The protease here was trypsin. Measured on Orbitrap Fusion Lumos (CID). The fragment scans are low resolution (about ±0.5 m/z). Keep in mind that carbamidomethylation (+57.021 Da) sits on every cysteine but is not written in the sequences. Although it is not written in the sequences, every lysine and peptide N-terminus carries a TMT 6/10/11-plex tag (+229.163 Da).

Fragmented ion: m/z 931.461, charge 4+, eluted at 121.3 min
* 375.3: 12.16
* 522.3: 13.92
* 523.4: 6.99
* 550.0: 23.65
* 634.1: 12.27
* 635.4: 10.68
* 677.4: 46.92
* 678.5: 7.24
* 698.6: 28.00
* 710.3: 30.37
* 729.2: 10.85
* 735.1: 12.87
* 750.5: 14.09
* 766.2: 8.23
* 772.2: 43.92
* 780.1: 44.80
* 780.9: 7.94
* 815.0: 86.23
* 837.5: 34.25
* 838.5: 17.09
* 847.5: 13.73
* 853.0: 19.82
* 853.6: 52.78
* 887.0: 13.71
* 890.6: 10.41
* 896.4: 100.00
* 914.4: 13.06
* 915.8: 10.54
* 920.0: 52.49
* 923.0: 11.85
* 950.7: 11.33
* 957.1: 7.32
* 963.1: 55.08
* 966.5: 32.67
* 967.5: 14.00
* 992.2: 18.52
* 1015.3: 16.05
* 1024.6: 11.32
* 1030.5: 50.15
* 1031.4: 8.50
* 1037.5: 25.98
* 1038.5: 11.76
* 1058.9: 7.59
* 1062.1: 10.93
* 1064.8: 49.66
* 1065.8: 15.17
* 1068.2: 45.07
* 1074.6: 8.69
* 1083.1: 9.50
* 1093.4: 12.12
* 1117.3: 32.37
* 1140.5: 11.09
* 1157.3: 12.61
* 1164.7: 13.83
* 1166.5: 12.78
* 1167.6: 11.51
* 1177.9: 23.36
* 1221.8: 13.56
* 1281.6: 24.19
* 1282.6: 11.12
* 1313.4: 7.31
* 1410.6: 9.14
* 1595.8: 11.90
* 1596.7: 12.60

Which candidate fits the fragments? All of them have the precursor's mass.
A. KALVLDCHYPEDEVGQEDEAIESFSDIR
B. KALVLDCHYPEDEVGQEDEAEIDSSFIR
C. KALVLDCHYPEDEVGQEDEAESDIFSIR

Selected: C, KALVLDCHYPEDEVGQEDEAESDIFSIR. Matched b and y ions by option: 31 for A, 34 for B and 39 for C.

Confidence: very strong, 99%
Assignments: 375.3 y3; 522.3 y4; 550.0 b6^2; 698.6 b8^2; 710.3 b14^3; 729.2 b15^3; 750.5 y6; 772.2 b16^3; 780.1 b9^2; 815.0 b17^3; 837.5 y7; 838.5 y7 13C; 896.4 b19^3; 920.0 b20^3; 950.7 b12^2; 963.1 b21^3; 966.5 y8; 967.5 y8 13C; 992.2 b22^3; 1015.3 b13^2; 1030.5 b23^3; 1037.5 y9; 1038.5 y9 13C; 1064.8 b14^2; 1068.2 b24^3; 1083.1 y19^2; 1093.4 b15^2; 1117.3 b25^3; 1157.3 b16^2; 1164.7 y20^2; 1166.5 y10; 1167.6 y10 13C; 1221.8 b17^2; 1281.6 y11; 1282.6 y11 13C; 1313.4 y22^2; 1410.6 y12; 1595.8 y14; 1596.7 y14 13C